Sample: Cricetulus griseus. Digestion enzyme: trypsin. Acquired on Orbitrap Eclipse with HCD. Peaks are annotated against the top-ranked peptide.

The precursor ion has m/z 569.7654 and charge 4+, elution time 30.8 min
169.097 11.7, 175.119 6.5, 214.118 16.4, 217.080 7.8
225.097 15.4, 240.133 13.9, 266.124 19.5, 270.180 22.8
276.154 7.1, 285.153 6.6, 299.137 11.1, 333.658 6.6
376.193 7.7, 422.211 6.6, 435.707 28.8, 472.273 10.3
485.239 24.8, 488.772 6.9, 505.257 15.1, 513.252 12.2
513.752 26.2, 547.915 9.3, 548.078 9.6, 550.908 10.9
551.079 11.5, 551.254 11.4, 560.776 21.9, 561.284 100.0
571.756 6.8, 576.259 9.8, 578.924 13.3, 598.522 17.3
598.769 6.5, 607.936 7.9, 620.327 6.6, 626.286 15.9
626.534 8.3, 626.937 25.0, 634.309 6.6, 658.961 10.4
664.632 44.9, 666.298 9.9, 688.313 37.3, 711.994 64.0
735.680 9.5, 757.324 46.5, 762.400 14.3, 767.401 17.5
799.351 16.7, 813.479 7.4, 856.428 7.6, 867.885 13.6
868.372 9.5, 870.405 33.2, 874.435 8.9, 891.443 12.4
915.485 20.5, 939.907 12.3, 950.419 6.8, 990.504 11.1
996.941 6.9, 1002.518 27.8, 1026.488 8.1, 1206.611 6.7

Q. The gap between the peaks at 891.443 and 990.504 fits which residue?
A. Here the gap is 99.061, a match for valine (V) with its residue mass of 99.068.

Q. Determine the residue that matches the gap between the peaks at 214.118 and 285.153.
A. Gap of 71.035 observed, consistent with residue mass 71.037 for alanine (A).

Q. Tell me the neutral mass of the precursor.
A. 2275.032 Da. Working: subtract the proton mass 1.00728 from the m/z, then multiply by 4.

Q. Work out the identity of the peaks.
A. 711.994 -> y20+++; 664.632 -> y18+++; 688.313 -> y19+++; 626.937 -> y17+++; 799.351 -> y14++; 214.118 -> b3; 505.257 -> y4; 762.400 -> y6; 867.885 -> y15++; 578.924 -> y15+++; 891.443 -> y7; 939.907 -> y17++; 990.504 -> y8; 735.680 -> y21+++; 607.936 -> y16+++; 276.154 -> y2; 634.309 -> y5; 285.153 -> b4

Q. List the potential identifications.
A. AAAALGSHGSC(+57.02)SSEVEKETQEK (prob. 0.99)
Likely also present: LGVIEDHSNR (2+, m/z 570.29): 175.119 -> y1; 270.180 -> b3; 376.193 -> y3; 513.252 -> y4; 757.324 -> y6; 870.405 -> y7; 1026.488 -> y9